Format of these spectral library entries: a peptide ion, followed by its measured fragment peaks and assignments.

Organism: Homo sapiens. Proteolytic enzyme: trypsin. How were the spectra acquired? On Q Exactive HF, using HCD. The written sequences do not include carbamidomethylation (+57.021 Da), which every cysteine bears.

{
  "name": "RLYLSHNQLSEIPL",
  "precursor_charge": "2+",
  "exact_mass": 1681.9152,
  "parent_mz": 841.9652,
  "data": [[120.081, 7], [129.102, 3], [133.086, 3], [136.075, 3, "imm. Y"], [147.113, 2], [159.091, 4], [183.149, 4], [197.128, 2], [201.123, 3, "LS internal"], [210.025, 9], [215.138, 2], [229.154, 94, "y2"], [232.075, 2], [279.132, 2], [283.141, 2], [316.128, 2], [326.170, 7], [330.165, 3, "LSE internal"], [342.238, 3, "y3"], [440.259, 2], [442.740, 8, "b7++"], [457.264, 3], [493.270, 3], [493.782, 2], [506.770, 33, "b8++"], [546.340, 3, "b4"], [549.312, 8], [563.311, 39, "b9++"], [597.820, 21, "b10-H2O++"], [606.825, 21, "b10++"], [621.332, 3], [622.325, 3], [633.362, 3], [648.341, 7], [653.826, 3], [657.349, 15], [662.343, 60, "b11-H2O++"], [668.801, 3], [671.347, 100, "b11++"], [677.318, 2], [705.378, 3], [713.892, 13], [718.883, 3, "b12-H2O++"], [719.380, 4, "b12-NH3++"], [727.889, 38, "b12++"], [752.866, 2], [770.427, 11, "b6"], [789.342, 2], [794.423, 3], [807.409, 2], [884.473, 7, "b7"], [919.423, 6], [933.018, 3], [991.508, 3], [1054.464, 6], [1060.001, 6], [1105.568, 2], [1116.541, 4], [1123.924, 2], [1125.616, 7, "b9"], [1212.637, 3, "b10"], [1341.690, 27, "b11"], [1426.777, 9, "a12"], [1454.779, 45, "b12"]]
}
Confidence: almost certain, 99%

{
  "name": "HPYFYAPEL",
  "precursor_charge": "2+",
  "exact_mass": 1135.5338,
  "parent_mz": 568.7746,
  "data": [[84.045, 6, "imm. E-H2O"], [84.081, 16], [86.097, 100, "imm. L/I"], [86.595, 2], [87.056, 4], [88.040, 10], [89.060, 9], [92.346, 5], [101.071, 5], [102.055, 5, "imm. E"], [104.053, 4], [110.072, 11, "imm. H"], [120.081, 26, "imm. F"], [129.102, 28], [132.102, 39, "y1"], [133.086, 7], [136.075, 25, "imm. Y"], [143.117, 6], [147.112, 7], [159.091, 4], [166.086, 18], [171.112, 3], [175.119, 3], [183.112, 8], [187.144, 12], [199.107, 22, "PE-CO internal"], [200.139, 50], [201.123, 5], [210.025, 6], [215.139, 5], [226.117, 5], [227.102, 59, "PE internal"], [228.134, 27], [229.117, 6], [229.155, 2], [230.077, 4], [235.119, 30, "b2"], [243.134, 13, "y2-H2O"], [244.129, 9], [249.159, 4], [340.185, 14, "y3-H2O"], [341.218, 17], [358.196, 53, "y3"], [380.171, 19, "b3-H2O"], [408.187, 5, "PYF internal"], [496.237, 7], [543.275, 8], [545.245, 8, "b4"], [611.263, 8], [614.298, 4], [630.308, 2], [642.290, 8, "PYFYA internal"], [690.302, 7, "b5-H2O"], [708.312, 11, "b5"], [724.353, 8], [733.343, 7], [751.357, 12, "a6"], [752.349, 8], [761.335, 27, "b6-H2O"], [779.348, 50, "b6"], [795.384, 16], [908.466, 13], [987.429, 8, "b8-H2O"], [1005.441, 8, "b8"]]
}
Confidence: almost certain, 98%